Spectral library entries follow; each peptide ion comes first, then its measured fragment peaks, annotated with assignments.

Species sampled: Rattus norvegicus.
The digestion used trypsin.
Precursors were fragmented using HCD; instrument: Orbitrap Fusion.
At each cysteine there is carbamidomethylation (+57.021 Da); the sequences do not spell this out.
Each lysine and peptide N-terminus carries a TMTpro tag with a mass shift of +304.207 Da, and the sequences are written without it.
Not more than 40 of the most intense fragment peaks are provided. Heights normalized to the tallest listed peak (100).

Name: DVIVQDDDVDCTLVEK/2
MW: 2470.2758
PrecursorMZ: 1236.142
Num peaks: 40
173.500 30
230.170 26
232.177 4
233.180 16
305.214 22 tag ion
322.241 4
323.225 3
348.256 5
388.288 8
418.298 4
419.238 5
420.241 100 b1
451.320 65 y1
457.120 4
474.146 4 internal QDDD
491.315 19 a2
519.310 77 b2
562.352 9 y2-18
580.362 51 y2
604.399 15 a3
632.394 84 b3
679.430 31 y3
703.467 6 a4
731.462 49 b4
792.514 11 y4
859.521 13 b5
893.563 7 y5
894.565 7 y5+i
974.548 9 b6
1053.592 10 y6
1089.574 6 b7
1168.619 5 y7
1204.601 12 b8
1205.604 12 b8+i
1219.666 4
1267.687 4 y8
1383.720 4
1418.697 6 b10
1419.701 8 b10+i
1498.744 5
Probability correct: 99%